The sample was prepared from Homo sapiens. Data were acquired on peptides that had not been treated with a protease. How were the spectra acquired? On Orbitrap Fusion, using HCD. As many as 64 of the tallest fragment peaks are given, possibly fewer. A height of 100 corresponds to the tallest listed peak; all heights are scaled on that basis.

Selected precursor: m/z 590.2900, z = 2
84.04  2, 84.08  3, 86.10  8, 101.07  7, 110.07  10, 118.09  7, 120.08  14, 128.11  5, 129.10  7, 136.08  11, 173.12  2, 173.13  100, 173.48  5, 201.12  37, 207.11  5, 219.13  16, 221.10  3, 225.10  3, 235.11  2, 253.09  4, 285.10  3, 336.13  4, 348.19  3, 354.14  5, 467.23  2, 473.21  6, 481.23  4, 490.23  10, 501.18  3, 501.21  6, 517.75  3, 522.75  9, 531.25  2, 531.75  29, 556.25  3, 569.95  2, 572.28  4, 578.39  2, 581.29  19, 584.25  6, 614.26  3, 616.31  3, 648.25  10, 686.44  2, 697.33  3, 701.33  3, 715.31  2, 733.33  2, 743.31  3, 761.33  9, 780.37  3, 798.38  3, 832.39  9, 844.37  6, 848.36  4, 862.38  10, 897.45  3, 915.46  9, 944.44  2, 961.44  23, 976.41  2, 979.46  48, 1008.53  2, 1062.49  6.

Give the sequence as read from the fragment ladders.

A neutral mass of 1178.565 Da follows from the precursor at m/z 590.2900 with charge 2+.

Start at 19.018 (water plus a proton) and follow the y series from the C-terminus:
y1 118.09: +99.07 = V
y2 219.13: +101.04 = T
y? 616.31: +397.18 = unidentified residues
y? 832.39: +216.08 = a mass that would fit C + L/I, or D + T, or E + S
y? 979.46: +147.07 = F
From: last y ion; to: whole peptide (MH+); difference: 200.11 = a mass that would fit L/I + S, or T + V

b ladder (N-terminus first), start = proton (1.007):
b2 201.12: +200.11 = a mass that would fit L/I + S, or T + V
b3 348.19: +147.07 = F
b? 701.33: +353.14 = unidentified residues
b? 848.36: +147.03 = M(+15.99)
b? 961.44: +113.08 = L/I
b? 1062.49: +101.05 = T
Remaining mass between the last b ion and MH+ - H2O: 99.07 = V

The complement of y 616.31 lies 137.06 from b 701.33: H

That gives <200.11>F<216.08>HM[Oxidation]LTV; these steps do not settle the rest. I and L are not distinguished.

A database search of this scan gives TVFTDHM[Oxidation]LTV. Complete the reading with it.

200.11 = TV (calculated 200.116)
216.08 = TD (calculated 216.075)
Its calculated mass is 1178.564 Da, and the precursor gives 1178.565.

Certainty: very strong
Marked peaks: a2 173.13, y8 979.46, b2 201.12, b9 2+ 531.75, b8 961.44, parent-H2O 2+ 581.29, y2 219.13, Imm-F 120.08, y8 2+ 490.23, Imm-H 110.07, b9-H2O 2+ 522.75, y7 832.39, y8-CH4SO 915.46, Imm-L/I 86.10, y1 118.09, internal-FTDH 501.21, b9 1062.49, internal-TDH 354.14, b7 848.36, internal-TDH-H2O 336.13, internal-DH 253.09, b8 2+ 481.23, b8-CH4SO 897.45, internal-HM[Oxidation] 285.10, y5 616.31, b3 348.19, internal-TDHM[Oxidation] 501.18, b6 701.33, internal-DH-CO 225.10